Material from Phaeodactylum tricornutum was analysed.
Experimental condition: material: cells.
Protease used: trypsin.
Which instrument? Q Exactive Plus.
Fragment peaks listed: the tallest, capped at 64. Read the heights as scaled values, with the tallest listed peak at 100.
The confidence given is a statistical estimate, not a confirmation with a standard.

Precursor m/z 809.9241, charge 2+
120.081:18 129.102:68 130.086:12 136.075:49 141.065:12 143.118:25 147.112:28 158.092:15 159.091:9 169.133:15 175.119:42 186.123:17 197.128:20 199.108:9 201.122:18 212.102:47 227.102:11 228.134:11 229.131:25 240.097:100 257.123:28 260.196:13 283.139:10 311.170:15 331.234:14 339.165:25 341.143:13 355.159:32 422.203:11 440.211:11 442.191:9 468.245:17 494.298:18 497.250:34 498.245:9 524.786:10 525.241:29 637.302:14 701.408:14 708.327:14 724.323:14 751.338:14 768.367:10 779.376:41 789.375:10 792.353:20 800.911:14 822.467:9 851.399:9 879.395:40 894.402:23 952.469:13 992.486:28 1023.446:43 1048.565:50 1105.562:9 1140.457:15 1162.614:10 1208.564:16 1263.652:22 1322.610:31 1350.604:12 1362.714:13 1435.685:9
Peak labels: 147.112 y1 | 260.196 y2 | 331.234 y3 | 494.298 y4 | 822.467 y7 | 1048.565 y9 | 524.786 y9 2+ | 1162.614 y10 | 1263.652 y11 | 1362.714 y12 | 257.123 b2 | 129.102 y1-H2O | 130.086 y1-NH3 | 240.097 b2-NH3 | 339.165 b3-NH3 | 440.211 b4-NH3 | 158.092 a1 | 229.131 a2 | 800.911 precursor-H2O 2+ | 341.143 internal NPE | 442.191 internal TNPE | 136.075 imm Y
Suggested sequence: [Carbamidomethyl]-QAVTNPENTLYAIK - very weak, 30%
Neutral mass: 1617.834 Da